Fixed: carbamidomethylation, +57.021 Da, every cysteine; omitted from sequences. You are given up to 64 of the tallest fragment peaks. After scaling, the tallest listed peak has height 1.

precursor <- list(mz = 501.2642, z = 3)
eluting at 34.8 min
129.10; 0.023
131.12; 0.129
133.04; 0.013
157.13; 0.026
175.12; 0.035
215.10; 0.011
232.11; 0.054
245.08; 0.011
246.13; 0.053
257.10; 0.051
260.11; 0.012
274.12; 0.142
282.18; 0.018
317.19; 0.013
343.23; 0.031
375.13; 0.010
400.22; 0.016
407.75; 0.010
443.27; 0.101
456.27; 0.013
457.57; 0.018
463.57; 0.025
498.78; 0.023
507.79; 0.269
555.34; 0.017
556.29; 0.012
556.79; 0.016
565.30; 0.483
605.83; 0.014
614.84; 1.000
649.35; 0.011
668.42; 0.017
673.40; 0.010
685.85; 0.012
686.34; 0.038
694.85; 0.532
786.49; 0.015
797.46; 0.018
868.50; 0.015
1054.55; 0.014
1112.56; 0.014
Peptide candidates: {"LCVDEAELVRAAR": "firm, 99%"}
Modifications: only the fixed ones
Calculated mass: 1500.7719 Da
Mass error: -0.7 ppm
Cleavages seen: 9 of 12
Order not fixed by the main ion series: L8-R10
Assigned peaks:
133.04: imm(C(cam))
175.12: y1
215.10: int VD
232.11: int CV-CO
245.08: int DE
246.13: a2
260.11: int CV
274.12: b2
317.19: y3
343.23: y6++
375.13: int CVD
407.75: y7++
443.27: y8++
456.27: y4-NH3
463.57: y12+++
498.78: y9-H2O++
507.79: y9++
555.34: y5-NH3
556.79: y10-NH3++
565.30: y10++
605.83: y11-H2O++
614.84: y11++
668.42: y6-NH3
685.85: y12-H2O++
686.34: y12-NH3++
694.85: y12++
797.46: y7-NH3
868.50: y8-NH3
1112.56: y10-NH3

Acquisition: Experimental condition: run type: standard. Tandem mass spectra were obtained by HCD. The sample consists of synthetic peptides.